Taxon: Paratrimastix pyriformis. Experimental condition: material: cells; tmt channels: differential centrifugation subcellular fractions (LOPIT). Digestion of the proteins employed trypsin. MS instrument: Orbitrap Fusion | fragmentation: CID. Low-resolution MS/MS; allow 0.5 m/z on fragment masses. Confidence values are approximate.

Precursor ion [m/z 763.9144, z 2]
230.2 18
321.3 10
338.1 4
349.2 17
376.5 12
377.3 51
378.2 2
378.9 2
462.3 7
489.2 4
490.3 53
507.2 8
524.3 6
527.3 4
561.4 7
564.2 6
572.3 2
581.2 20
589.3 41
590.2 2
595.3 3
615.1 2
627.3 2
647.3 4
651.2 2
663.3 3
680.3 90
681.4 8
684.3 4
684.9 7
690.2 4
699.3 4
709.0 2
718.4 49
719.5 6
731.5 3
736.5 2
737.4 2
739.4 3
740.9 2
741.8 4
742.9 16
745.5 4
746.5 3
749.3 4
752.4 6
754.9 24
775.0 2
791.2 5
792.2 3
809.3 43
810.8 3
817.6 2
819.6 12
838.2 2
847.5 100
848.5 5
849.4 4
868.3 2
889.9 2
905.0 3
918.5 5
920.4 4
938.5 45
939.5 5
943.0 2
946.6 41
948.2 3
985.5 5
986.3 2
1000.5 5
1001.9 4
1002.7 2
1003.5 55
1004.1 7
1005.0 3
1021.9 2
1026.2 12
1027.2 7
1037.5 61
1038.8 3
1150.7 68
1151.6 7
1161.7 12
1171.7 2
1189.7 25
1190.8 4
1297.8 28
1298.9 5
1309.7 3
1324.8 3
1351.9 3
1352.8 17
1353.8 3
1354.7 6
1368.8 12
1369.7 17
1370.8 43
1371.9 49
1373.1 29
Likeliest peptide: (+229.16)-FLVEEVGWYR (confident)
Modifications: a TMT 6/10/11-plex tag on the N-terminus
Formula: C71[13C]4H108N15[15N]O18
Mass error: +0.7 ppm
Intensity explained: 68%
Cleavages seen: 9 of 9
Protein match: YjjI family glycine radical enzyme (PAPYR_3993, A0ABQ8UL40)
Organism: Paratrimastix pyriformis
Measured neutral mass: 1525.814 Da
Residues the ladder does not order: none
Peaks accounted for:
  338.1 y2
  524.3 y3
  581.2 y4
  680.3 y5
  809.3 y6
  938.5 y7
  1037.5 y8
  1150.7 y9
  377.3 b1
  490.3 b2
  589.3 b3
  718.4 b4
  847.5 b5
  946.6 b6
  1003.5 b7
  1189.7 b8
  1352.8 b9
  321.3 y2-NH3
  507.2 y3-NH3
  564.2 y4-NH3
  920.4 y7-H2O
  985.5 b7-H2O
  1171.7 b8-H2O
  349.2 a1
  462.3 a2
  561.4 a3
  1161.7 a8
  754.9 p-H2O^2
  378.2 b1 iso1
  590.2 b3 iso1
  681.4 y5 iso1
  719.5 b4 iso1
  848.5 b5 iso1
  939.5 y7 iso1
  1151.6 y9 iso1
  1190.8 b8 iso1
  1353.8 b9 iso1